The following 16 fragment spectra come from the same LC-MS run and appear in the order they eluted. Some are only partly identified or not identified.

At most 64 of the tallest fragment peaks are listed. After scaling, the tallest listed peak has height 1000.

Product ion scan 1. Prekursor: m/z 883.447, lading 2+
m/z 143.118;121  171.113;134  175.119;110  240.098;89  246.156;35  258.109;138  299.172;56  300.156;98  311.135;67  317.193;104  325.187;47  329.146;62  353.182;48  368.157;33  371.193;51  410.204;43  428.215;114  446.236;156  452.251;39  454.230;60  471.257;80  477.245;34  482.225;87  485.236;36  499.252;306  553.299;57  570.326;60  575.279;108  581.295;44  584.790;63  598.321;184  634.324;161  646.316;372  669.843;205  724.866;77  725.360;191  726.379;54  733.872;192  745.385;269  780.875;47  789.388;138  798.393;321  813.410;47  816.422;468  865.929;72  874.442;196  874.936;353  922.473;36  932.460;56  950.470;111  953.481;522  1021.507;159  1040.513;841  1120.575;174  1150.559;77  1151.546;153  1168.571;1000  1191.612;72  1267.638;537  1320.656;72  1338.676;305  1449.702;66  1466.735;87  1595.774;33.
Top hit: GIEQAVQSHAVAEEAAR
Posterior probability: 99%
Competing matches: none close
Fragment matches:
y1: 175.12
y2: 246.16
y3: 317.19
y4: 446.24
y5: 575.28
y6: 646.32
y7: 745.39
y8: 816.42
y9: 953.48
y9²⁺: 477.25
y10: 1040.51
y11: 1168.57
y11²⁺: 584.79
y12: 1267.64
y12²⁺: 634.32
y13: 1338.68
y13²⁺: 669.84
y14: 1466.74
y14²⁺: 733.87
y15: 1595.77
y15²⁺: 798.39
b2: 171.11
b3: 300.16
b4: 428.22
b5: 499.25
b6: 598.32
b7: 726.38
b8: 813.41
b9: 950.47
b10: 1021.51
b11: 1120.58
b12: 1191.61
b13: 1320.66
b14: 1449.70
y11-H2O: 1150.56
y11-NH3: 1151.55
y14-H2O²⁺: 724.87
y15-H2O²⁺: 789.39
b4-H2O: 410.20
b5-NH3: 482.23
b6-NH3: 581.30
b9-H2O: 932.46
a2: 143.12
a5: 471.26
a6: 570.33
a9: 922.47
parent-H2O²⁺: 874.44
parent-NH3²⁺: 874.94
int EQ-H2O: 240.10
int EQ: 258.11
int QAV: 299.17
int EQA-H2O: 311.14
int EQA: 329.15
int IEQ-H2O: 353.18
int IEQ: 371.19

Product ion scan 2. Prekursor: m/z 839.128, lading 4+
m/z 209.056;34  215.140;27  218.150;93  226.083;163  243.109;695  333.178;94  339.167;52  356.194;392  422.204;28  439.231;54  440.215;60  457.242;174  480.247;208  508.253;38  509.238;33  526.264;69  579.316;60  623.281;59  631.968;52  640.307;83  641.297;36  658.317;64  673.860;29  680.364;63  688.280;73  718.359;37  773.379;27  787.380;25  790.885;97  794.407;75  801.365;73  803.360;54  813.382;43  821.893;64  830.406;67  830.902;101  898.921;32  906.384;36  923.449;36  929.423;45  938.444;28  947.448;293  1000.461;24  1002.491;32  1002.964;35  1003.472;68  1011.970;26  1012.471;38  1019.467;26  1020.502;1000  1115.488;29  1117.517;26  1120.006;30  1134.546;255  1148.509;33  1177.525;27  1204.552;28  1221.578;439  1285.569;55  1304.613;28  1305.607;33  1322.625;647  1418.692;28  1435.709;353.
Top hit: DAKEDEIQADSEEPSEPVVHEISENEGNEK
Posterior probability: 90%
Competing matches: none close
Fragment matches:
y8: 906.38
y9: 1019.47
y10: 1148.51
y11: 1285.57
y14²⁺: 790.89
y16²⁺: 898.92
y17²⁺: 947.45
y17³⁺: 631.97
y18²⁺: 1011.97
y20²⁺: 1120.01
y21²⁺: 1177.53
b6: 688.28
b7: 801.37
b8: 929.42
b9: 1000.46
b10: 1115.49
y17-H2O²⁺: 938.44
y18-H2O²⁺: 1002.96
y18-H2O²⁺ isotope: 1003.47
y18²⁺ isotope: 1012.47

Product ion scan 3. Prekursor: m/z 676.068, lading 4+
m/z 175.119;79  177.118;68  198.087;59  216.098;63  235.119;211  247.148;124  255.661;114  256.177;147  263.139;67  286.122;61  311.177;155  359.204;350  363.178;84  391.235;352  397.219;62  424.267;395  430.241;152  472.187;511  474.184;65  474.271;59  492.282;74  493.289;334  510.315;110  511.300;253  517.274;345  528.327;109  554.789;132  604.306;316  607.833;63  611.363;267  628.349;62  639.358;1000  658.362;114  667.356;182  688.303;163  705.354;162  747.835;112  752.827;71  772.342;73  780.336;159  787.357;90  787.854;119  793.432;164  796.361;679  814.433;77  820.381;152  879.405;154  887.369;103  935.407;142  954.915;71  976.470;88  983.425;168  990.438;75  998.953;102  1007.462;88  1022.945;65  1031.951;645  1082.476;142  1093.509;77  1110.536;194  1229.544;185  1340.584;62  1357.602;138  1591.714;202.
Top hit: RVPASQPGMADPHQFFDDTSSAPSR
Posterior probability: 99%
Competing matches: none close
Fragment matches:
y1: 175.12
y3: 359.20
y4: 430.24
y5: 517.27
y6: 604.31
y7: 705.35
y8: 820.38
y9: 935.41
y10: 1082.48
y11: 1229.54
y12: 1357.60
y13²⁺: 747.84
y14: 1591.71
y14²⁺: 796.36
y17²⁺: 954.92
y18²⁺: 983.43
y19²⁺: 1031.95
y19³⁺: 688.30
b2: 256.18
b3²⁺: 177.12
b4: 424.27
b5: 511.30
b6: 639.36
b8: 793.43
b8²⁺: 397.22
b11: 1110.54
b18²⁺: 998.95
y12-NH3: 1340.58
y14-H2O²⁺: 787.36
y14-NH3²⁺: 787.85
y19-H2O²⁺: 1022.95
b5-H2O: 493.29
b5-H2O²⁺: 247.15
b6-H2O²⁺: 311.18
b11-NH3: 1093.51
b18-NH3²⁺: 990.44
a6: 611.36
int SQ-H2O: 198.09
int SQ: 216.10
int PH: 235.12
int PGM: 286.12
int PHQ: 363.18
int PGMAD: 472.19
int PHQFFD: 772.34
Apparently also in the isolation window: DTEQVDNWMSK (2+), giving b4 474.18, y6 780.34, y7 879.41, y8 1007.46

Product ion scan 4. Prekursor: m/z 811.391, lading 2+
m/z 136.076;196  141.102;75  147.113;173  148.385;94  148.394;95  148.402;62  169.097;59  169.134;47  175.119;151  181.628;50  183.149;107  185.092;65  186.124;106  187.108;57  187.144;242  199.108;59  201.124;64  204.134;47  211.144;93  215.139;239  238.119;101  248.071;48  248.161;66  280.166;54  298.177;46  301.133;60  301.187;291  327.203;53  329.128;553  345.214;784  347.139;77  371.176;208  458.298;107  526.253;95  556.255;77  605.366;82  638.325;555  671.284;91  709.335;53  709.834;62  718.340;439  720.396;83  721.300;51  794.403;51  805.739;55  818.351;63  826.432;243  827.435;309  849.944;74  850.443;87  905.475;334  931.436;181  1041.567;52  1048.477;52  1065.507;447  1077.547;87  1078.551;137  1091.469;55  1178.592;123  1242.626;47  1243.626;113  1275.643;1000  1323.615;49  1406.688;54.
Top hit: VSC[Carbamidomethyl]PLC[Carbamidomethyl]GQDFLPTK
Posterior probability: 99%
Competing matches: none close
Fragment matches:
y1: 147.11
y2: 248.16
y3: 345.21
y4: 458.30
y5: 605.37
y6: 720.40
y8: 905.48
y9: 1065.51
y10: 1178.59
y11: 1275.64
y11²⁺: 638.33
y12²⁺: 718.34
b2: 187.11
b3: 347.14
y3-H2O: 327.20
y9-NH3: 1048.48
y12-H2O²⁺: 709.34
y12-NH3²⁺: 709.83
b2-H2O: 169.10
b3-H2O: 329.13
int PL-CO: 183.15
int PT: 199.11
int PL: 211.14
int SC[Carbamidomethyl]: 248.07
int C[Carbamidomethyl]PL: 371.18
int PLC[Carbamidomethyl]GQ: 556.26
int PLC[Carbamidomethyl]GQD: 671.28

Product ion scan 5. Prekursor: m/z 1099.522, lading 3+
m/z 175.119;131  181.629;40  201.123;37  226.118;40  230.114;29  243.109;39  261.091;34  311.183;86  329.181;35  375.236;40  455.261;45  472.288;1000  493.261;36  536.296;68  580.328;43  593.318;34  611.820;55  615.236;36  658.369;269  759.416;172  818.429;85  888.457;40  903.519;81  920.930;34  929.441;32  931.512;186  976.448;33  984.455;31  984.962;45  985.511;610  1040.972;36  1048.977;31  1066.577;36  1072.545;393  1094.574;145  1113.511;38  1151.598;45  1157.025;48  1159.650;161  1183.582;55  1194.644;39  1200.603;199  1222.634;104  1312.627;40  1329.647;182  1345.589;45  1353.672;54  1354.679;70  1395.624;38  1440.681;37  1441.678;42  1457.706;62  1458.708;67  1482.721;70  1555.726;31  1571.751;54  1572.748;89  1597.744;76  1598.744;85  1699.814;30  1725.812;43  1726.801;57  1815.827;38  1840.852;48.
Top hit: GPRPQGPQIYGAMEDQNQEQSPETWPSLR
Posterior probability: 99%
Competing matches: none close
Fragment matches:
y1: 175.12
y3: 375.24
y4: 472.29
y5: 658.37
y6: 759.42
y7: 888.46
y8: 985.51
y8²⁺: 493.26
y9: 1072.55
y10: 1200.60
y11: 1329.65
y12: 1457.71
y13: 1571.75
y14: 1699.81
b3: 311.18
b5: 536.30
b6: 593.32
b8: 818.43
b9: 931.51
b10: 1094.57
b11: 1151.60
b12: 1222.63
b12²⁺: 611.82
b13: 1353.67
b14: 1482.72
b15: 1597.74
b16: 1725.81
b18²⁺: 984.46
b19²⁺: 1048.98
y4-NH3: 455.26
y10-NH3: 1183.58
y11-NH3: 1312.63
y12-NH3: 1440.68
a9: 903.52
a10: 1066.58
a12: 1194.64
int SL: 201.12
int PQ: 226.12
int QN: 243.11
int ME: 261.09
b18²⁺ isotope: 984.96
b13 isotope: 1354.68
y12-NH3 isotope: 1441.68
y12 isotope: 1458.71
y13 isotope: 1572.75
b15 isotope: 1598.74
b16 isotope: 1726.80

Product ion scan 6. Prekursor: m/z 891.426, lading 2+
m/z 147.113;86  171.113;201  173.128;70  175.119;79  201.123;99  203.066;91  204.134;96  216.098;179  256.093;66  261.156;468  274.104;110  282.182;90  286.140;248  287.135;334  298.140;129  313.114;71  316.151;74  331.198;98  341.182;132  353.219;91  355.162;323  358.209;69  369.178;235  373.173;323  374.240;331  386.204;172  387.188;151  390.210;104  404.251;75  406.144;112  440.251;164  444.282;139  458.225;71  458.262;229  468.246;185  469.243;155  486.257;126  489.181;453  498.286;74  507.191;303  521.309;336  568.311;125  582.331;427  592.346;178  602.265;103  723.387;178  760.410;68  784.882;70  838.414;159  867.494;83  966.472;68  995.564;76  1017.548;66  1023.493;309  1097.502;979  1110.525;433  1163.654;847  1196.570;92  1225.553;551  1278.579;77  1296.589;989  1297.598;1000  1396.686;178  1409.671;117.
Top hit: VADSIADSGQDMAFLGGK
Posterior probability: 99%
Competing matches: none close
Fragment matches:
y1: 147.11
y2: 204.13
y3: 261.16
y4: 374.24
y5: 521.31
y6: 592.35
y7: 723.39
y8: 838.41
y9: 966.47
y10: 1023.49
y11: 1110.53
y12: 1225.55
y13: 1296.59
y14: 1409.67
b2: 171.11
b3: 286.14
b4: 373.17
b5: 486.26
y13-H2O: 1278.58
b4-H2O: 355.16
b5-H2O: 468.25
a5: 458.26
int SI-CO: 173.13
int SI: 201.12
int DS: 203.07
int ADS-H2O: 256.09
int ADS: 274.10
int DSI-H2O: 298.14
int DSI: 316.15
int ADSI: 387.19
y13 isotope: 1297.60

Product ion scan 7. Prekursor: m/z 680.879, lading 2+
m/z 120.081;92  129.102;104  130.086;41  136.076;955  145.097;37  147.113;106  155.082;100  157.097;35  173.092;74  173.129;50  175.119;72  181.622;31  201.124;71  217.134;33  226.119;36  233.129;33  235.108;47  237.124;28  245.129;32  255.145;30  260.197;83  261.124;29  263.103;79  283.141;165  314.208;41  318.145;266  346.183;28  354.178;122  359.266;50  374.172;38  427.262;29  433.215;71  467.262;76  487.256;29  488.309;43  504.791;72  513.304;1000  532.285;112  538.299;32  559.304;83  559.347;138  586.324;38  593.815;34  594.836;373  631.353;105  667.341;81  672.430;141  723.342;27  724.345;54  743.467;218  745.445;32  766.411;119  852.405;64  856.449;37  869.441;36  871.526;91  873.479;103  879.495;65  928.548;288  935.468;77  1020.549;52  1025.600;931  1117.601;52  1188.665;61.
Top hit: ATYPGQAIAEVLK
Posterior probability: 99%
Competing matches: none close
Fragment matches:
y1: 147.11
y2: 260.20
y3: 359.27
y4: 488.31
y5: 559.35
y6: 672.43
y7: 743.47
y8: 871.53
y9: 928.55
y10: 1025.60
y10²⁺: 513.30
y11: 1188.67
y11²⁺: 594.84
b2: 173.09
y1-H2O: 129.10
y1-NH3: 130.09
y8-H2O²⁺: 427.26
y10-NH3²⁺: 504.79
y11-NH3²⁺: 586.32
b2-H2O: 155.08
b3-H2O: 318.15
a2: 145.10
int YP-CO: 233.13
int YP: 261.12
int PGQ: 283.14
int PGQA: 354.18
int PGQAI: 467.26
int PGQAIA: 538.30
imm(Y): 136.08

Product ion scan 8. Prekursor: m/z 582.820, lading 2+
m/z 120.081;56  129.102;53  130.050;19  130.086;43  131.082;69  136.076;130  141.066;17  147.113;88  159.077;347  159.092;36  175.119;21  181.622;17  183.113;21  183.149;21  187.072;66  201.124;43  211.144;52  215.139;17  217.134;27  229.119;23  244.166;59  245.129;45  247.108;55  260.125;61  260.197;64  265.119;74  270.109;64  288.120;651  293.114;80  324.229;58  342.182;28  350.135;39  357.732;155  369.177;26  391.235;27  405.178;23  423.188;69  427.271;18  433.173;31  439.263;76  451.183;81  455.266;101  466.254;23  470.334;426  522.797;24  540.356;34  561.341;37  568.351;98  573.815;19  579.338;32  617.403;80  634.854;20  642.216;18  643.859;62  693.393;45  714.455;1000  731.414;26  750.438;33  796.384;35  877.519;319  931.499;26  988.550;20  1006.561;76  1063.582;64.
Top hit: TGEYPFPLIK
Posterior probability: 99%
Competing matches: none close
Fragment matches:
y1: 147.11
y2: 260.20
y4: 470.33
y5: 617.40
y6: 714.46
y6²⁺: 357.73
y7: 877.52
y7²⁺: 439.26
y8: 1006.56
y9: 1063.58
b2: 159.08
b3: 288.12
b4: 451.18
y1-H2O: 129.10
y1-NH3: 130.09
y8-H2O: 988.55
b2-H2O: 141.07
b3-H2O: 270.11
b4-H2O: 433.17
a2: 131.08
a3: 260.13
a4: 423.19
parent-H2O²⁺: 573.82
int PL-CO: 183.15
int GE: 187.07
int PL: 211.14
int PF-CO: 217.13
int PF: 245.13
int EY-CO: 265.12
int EY: 293.11
int PLI: 324.23
int PFP: 342.18
int GEY: 350.14
int PFPL: 455.27
int PFPLI: 568.35
imm(F): 120.08
imm(Y): 136.08

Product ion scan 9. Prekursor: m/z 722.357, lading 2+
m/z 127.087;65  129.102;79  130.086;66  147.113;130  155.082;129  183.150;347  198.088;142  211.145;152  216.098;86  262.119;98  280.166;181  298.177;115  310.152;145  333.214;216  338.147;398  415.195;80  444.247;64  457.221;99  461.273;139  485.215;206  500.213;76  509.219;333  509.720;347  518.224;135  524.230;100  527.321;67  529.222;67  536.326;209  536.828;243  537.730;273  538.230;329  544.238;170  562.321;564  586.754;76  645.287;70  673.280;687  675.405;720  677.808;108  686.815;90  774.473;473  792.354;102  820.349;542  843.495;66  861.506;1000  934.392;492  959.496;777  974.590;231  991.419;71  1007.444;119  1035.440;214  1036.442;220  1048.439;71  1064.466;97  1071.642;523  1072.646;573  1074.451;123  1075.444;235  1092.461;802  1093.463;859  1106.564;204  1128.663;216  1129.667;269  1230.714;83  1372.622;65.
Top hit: [Acetyl]-TGHFPSLFGEGPR
Posterior probability: 60%
Competing matches: something unlisted, 40%
Fragment matches:
y9: 959.50
y10: 1106.56
b3: 338.15
b4: 485.22
y6-NH3: 645.29
a3: 310.15
a4: 457.22
Apparently also in the isolation window: REEEEFNTGPLSVLTQSVK (3+), giving y1 147.11, y3 333.21, b3 415.20, y4 461.27, b4 544.24, y5 562.32, b5 673.28, y6 675.41, y7 774.47, b6 820.35, y8 861.51, b7 934.39, y9 974.59, b8 1035.44, y10 1071.64, b9 1092.46, y11 1128.66

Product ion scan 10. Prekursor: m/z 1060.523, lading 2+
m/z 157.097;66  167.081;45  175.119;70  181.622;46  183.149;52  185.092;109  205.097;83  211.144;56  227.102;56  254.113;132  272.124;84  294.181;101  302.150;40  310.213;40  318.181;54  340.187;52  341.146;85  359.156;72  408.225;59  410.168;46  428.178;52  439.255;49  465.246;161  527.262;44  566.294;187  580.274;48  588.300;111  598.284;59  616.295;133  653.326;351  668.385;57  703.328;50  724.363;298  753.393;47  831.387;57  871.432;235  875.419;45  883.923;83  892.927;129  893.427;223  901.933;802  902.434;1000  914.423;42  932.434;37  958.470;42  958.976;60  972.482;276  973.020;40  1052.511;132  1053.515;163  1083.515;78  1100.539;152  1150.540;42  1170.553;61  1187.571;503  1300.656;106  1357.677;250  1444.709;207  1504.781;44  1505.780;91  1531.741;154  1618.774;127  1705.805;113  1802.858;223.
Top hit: FGIPSSSSGLSQTFASTGNFK
Posterior probability: 99%
Competing matches: none close
Fragment matches:
y2: 294.18
y3: 408.23
y4: 465.25
y5: 566.29
y6: 653.33
y7: 724.36
y8: 871.43
y9: 972.48
y10: 1100.54
y11: 1187.57
y12: 1300.66
y13: 1357.68
y14: 1444.71
y15: 1531.74
y16: 1618.77
y17: 1705.81
y18: 1802.86
y18²⁺: 901.93
y19²⁺: 958.47
b2: 205.10
b3: 318.18
y10-NH3: 1083.52
y11-NH3: 1170.55
y18-H2O²⁺: 892.93
y18-NH3²⁺: 893.43
int PS-CO: 157.10
int PS-H2O: 167.08
int IP-CO: 183.15
int PS: 185.09
int IP: 211.14
int PSS-H2O: 254.11
int PSS: 272.12
int PSSS: 359.16
y18²⁺ isotope: 902.43
y19²⁺ isotope: 958.98

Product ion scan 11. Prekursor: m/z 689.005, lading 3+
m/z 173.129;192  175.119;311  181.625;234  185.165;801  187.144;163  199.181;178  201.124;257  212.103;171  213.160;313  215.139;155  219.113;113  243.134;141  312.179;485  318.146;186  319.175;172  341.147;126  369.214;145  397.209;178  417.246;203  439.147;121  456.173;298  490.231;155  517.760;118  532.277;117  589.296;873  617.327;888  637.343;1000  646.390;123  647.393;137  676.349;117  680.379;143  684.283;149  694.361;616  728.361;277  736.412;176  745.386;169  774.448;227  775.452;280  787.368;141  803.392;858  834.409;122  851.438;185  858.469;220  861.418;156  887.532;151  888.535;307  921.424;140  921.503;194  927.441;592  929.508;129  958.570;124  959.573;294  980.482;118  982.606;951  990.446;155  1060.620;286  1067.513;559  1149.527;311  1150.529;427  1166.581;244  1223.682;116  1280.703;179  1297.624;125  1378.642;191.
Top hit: TPPLGPMPNEDIDVGDLER
Posterior probability: 90%
Competing matches: none close
Fragment matches:
y1: 175.12
y3: 417.25
y4: 532.28
y5: 589.30
y7: 803.39
b7: 694.36
b11: 1149.53
b7-H2O: 676.35
b11 isotope: 1150.53
Apparently also in the isolation window: IVGELEQMVSEDVPLDHR (3+), giving b2 213.16, y2 312.18, y5 637.34, y6 736.41, y7 851.44, y8 980.48, y9 1067.51, y10 1166.58, y11 1297.62

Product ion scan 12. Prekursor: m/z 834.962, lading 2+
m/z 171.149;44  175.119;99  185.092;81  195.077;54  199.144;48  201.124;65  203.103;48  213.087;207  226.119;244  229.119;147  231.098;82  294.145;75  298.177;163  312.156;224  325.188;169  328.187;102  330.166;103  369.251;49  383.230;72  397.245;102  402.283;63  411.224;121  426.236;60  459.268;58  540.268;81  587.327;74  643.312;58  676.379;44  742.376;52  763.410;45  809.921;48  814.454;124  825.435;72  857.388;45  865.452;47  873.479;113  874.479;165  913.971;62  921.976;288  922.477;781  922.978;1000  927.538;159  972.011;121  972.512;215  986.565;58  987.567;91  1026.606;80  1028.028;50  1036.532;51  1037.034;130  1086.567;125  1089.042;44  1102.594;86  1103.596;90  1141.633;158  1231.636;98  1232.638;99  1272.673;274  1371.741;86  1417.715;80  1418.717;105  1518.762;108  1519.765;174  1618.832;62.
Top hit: SPLVMDVLNIQGVQR
Posterior probability: 99%
Competing matches: none close
Fragment matches:
y1: 175.12
y4: 459.27
y5: 587.33
y7: 814.45
y8: 927.54
y9: 1026.61
y10: 1141.63
y11: 1272.67
y12: 1371.74
b2: 185.09
b3: 298.18
b4: 397.25
b6: 643.31
b7: 742.38
a4: 369.25
Apparently also in the isolation window: ETVVEVPQVTWEDIGGLEDVKR (3+), giving b2 231.10, b3 330.17, y3 402.28, y8 873.48, y9 986.57

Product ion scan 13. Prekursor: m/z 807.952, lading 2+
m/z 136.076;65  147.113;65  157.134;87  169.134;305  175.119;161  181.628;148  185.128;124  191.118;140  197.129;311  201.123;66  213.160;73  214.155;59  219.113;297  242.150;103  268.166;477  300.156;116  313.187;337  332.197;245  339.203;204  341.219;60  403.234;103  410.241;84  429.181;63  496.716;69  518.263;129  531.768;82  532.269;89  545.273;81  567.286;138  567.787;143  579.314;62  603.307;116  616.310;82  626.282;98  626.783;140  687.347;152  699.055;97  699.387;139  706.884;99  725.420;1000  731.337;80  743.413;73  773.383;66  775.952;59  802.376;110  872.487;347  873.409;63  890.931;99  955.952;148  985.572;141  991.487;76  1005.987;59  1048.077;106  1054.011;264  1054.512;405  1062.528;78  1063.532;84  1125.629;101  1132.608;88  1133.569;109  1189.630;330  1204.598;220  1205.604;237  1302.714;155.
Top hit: ALQLGM[Oxidation]LFPPAEALK
Posterior probability: 99%
Competing matches: none close
Fragment matches:
y1: 147.11
y7: 725.42
y8: 872.49
y9: 985.57
y10: 1132.61
y11: 1189.63
y12: 1302.71
b2: 185.13
b3: 313.19
b7: 743.41
y11-CH4SO: 1125.63
y13-H2O²⁺: 706.88
a2: 157.13
parent-CH4SO²⁺: 775.95
int PPAEAL: 579.31

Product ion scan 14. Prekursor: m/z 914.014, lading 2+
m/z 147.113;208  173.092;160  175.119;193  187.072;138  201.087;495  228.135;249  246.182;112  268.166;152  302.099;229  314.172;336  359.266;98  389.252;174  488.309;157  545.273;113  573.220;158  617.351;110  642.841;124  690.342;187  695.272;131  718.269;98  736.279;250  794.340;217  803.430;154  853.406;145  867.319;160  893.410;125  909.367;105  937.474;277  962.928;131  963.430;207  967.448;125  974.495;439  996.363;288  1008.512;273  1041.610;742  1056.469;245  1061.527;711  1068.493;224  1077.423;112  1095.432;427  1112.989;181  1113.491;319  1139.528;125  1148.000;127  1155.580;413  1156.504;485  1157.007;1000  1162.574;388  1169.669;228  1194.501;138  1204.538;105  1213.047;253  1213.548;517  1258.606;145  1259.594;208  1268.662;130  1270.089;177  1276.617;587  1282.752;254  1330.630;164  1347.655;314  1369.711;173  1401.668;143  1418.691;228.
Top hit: YNPAVIQPPVIAEFIR
Posterior probability: 90%
Competing matches: none close
Fragment matches:
y1: 175.12
y9: 1041.61
y10: 1169.67
y11: 1282.75
b5: 545.27

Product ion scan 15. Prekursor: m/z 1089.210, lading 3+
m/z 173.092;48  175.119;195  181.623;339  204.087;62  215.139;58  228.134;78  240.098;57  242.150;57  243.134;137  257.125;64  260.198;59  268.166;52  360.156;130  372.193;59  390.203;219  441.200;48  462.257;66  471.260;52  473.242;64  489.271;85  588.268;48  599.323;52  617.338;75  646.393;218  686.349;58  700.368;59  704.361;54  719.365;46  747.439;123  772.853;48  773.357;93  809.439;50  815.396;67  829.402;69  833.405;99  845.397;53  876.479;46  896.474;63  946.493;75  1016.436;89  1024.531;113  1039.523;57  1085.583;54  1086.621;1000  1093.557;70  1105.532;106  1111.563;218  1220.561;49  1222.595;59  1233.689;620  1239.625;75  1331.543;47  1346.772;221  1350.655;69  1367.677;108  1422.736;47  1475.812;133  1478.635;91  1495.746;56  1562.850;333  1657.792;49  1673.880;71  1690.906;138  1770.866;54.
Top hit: ATLDQDLC[Carbamidomethyl]DRLDQLLQQQSGASSFLSDLK
Posterior probability: 90%
Competing matches: none close
Fragment matches:
y2: 260.20
y4: 462.26
y7: 809.44
y8: 896.47
y10: 1024.53
y11: 1111.56
y12: 1239.63
y13: 1367.68
y14: 1495.75
b2: 173.09
b13²⁺: 772.85
b14: 1657.79
b14²⁺: 829.40
b15: 1770.87
y11-H2O: 1093.56
y12-NH3: 1222.60
y13-NH3: 1350.66
b3-H2O: 268.17
b22-NH3²⁺: 1220.56
Apparently also in the isolation window: ELFVQSEIFPLETPAFAIK (2+), giving b2 243.13, b3 390.20, b4 489.27, y6 646.39, b6 704.36, y7 747.44, b7 833.41, y8 876.48, b8 946.49, y10 1086.62, y11 1233.69, y12 1346.77, y13 1475.81, y14 1562.85, y15 1690.91

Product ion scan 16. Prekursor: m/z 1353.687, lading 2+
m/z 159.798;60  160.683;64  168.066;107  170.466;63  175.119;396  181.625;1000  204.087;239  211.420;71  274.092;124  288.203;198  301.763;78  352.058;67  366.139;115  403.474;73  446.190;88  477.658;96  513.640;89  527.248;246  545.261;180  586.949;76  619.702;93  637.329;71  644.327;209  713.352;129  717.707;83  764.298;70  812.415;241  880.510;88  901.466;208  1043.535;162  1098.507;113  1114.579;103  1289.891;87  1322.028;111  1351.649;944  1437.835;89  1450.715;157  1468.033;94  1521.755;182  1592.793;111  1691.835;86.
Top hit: [Acetyl]-AASSSVVSVAAAAAAVPGVSTSADFSDLR
Posterior probability: 90%
Competing matches: none close
Fragment matches:
y1: 175.12
y2: 288.20
y5: 637.33
y10: 1098.51
y13: 1351.65
y14: 1450.72
y15: 1521.76
y16: 1592.79
b5: 446.19
b6: 545.26
b7: 644.33
b10: 901.47
b12: 1043.54
b13: 1114.58
b6-H2O: 527.25
b8-H2O: 713.35
b9-H2O: 812.42

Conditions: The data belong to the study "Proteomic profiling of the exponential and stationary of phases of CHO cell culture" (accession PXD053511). Sample source (organism): Cricetulus griseus. Recorded for this sample: strain: CHO-K1GS (non-antibody producing); material: cell pellet; medium: CD FortiCHO with 4 mM L-glutamine; treatment: cycloheximide before harvest; dose: 100 µg/ml for 5 min; time: 96 h (exponential phase). The protease used was trypsin. Fragmentation by HCD; spectra measured on Orbitrap Eclipse.